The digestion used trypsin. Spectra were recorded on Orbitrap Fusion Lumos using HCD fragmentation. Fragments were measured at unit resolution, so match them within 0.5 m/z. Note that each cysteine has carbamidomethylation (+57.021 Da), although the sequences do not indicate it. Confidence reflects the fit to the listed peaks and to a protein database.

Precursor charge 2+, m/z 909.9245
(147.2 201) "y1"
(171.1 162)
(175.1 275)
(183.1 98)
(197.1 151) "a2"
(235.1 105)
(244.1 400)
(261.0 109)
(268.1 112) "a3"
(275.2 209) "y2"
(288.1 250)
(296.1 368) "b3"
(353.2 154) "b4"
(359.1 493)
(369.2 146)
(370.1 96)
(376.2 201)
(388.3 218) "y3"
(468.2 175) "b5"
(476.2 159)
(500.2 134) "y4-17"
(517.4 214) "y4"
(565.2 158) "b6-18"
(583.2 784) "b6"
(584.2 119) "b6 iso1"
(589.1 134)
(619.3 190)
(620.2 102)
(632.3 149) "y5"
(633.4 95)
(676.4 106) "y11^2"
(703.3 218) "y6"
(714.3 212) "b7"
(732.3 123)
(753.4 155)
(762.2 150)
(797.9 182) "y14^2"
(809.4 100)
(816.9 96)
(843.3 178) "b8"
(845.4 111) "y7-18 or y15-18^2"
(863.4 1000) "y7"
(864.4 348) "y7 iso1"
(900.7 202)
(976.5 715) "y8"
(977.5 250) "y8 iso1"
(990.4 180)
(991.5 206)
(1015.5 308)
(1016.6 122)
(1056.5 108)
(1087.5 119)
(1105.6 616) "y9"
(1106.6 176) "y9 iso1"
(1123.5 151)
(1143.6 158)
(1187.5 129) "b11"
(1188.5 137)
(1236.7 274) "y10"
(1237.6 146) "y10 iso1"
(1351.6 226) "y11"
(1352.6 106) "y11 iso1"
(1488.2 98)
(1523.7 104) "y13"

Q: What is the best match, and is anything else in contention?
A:
#1 (pyro)-QIAGDDMEICADELKK (high, 90%)